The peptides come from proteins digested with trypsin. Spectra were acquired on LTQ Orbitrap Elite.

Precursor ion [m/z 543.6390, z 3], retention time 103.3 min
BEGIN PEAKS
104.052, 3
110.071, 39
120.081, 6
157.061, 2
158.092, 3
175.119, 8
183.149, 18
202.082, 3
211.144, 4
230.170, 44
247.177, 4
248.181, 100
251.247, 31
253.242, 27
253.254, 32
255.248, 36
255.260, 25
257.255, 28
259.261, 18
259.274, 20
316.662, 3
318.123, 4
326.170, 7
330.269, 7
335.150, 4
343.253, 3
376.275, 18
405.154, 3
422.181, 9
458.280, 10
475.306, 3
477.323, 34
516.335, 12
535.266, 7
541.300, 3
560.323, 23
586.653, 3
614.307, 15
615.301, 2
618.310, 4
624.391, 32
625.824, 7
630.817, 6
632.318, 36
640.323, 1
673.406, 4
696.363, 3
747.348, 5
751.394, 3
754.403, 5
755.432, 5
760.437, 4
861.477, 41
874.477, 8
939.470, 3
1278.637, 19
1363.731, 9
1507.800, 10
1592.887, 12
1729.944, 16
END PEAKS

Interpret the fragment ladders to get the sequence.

Precursor at m/z 543.6390 and 3+, hence neutral mass 1627.895 Da.

The y series goes from the C-terminus, and its starting value is water plus a proton (19.018):
y1 376.275: +357.257 = K(+229.16)
y2 477.323: +101.048 = T
y3 624.391: +147.068 = F
y4 755.432: +131.041 = M
Mass difference, last y ion to MH+: 873.47 = an unread stretch

b ladder as read from the N-terminus, with a proton (1.007) as the base:
b ion 560.323: +559.316 = an unread stretch
b ion 673.406: +113.083 = L/I
b ion 760.437: +87.031 = S
b ion 874.477: +114.040 = N

These singly charged ions give only part of the sequence: (559.316 Da)LSNMFTK[+229.1629]. Mass does not tell L from I, so L stands for either.

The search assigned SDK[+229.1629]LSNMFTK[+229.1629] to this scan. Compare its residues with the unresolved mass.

The gap of 559.316 is SDK[+229.1629], calculated 559.317.
Its calculated mass is 1627.901 Da, and the precursor gives 1627.895.

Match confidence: 99%
Marked peaks: 104.052 is imm. M, 120.081 is imm. F, 230.170 is intact tag, 376.275 is y1, 477.323 is y2, 560.323 is b3, 624.391 is y3, 673.406 is b4, 755.432 is y4, 760.437 is b5, 874.477 is b6, 939.470 is y6-NH3